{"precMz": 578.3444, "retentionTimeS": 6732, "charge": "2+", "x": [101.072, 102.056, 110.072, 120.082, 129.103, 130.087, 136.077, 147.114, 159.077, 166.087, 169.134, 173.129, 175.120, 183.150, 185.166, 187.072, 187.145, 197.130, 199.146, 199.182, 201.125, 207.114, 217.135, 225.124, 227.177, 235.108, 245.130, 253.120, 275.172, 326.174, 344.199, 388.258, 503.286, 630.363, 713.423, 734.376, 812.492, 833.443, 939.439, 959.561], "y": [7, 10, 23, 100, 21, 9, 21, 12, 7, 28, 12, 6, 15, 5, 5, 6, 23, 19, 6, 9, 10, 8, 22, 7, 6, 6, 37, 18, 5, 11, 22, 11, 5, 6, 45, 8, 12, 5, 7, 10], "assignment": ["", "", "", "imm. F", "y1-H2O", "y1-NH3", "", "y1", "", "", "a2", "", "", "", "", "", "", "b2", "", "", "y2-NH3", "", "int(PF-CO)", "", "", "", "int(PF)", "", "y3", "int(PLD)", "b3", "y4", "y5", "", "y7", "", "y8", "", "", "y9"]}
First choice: VPFVPLDLGAK
Est. probability: 99%
Other contenders: none found
Theoretical neutral mass: 1154.6699 Da; Intensity explained: 60%; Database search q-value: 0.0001; From protein: Armadillo-like helical domain-containing protein (CAALFM_CR05500CA, Q59M47); Species: Candida albicans; Observed mass: 1154.674 Da; Order not shown by the fragments: V1-P2, P5-L6, G9-A10

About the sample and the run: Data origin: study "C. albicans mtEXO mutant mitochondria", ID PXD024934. In terms of species, the sample is from Candida albicans. Conditions of this sample: material: isolated mitochondria; extract: FASP trypsin digest. Proteolysis was carried out with trypsin. Recorded with HCD fragmentation (instrument: LTQ Orbitrap Elite).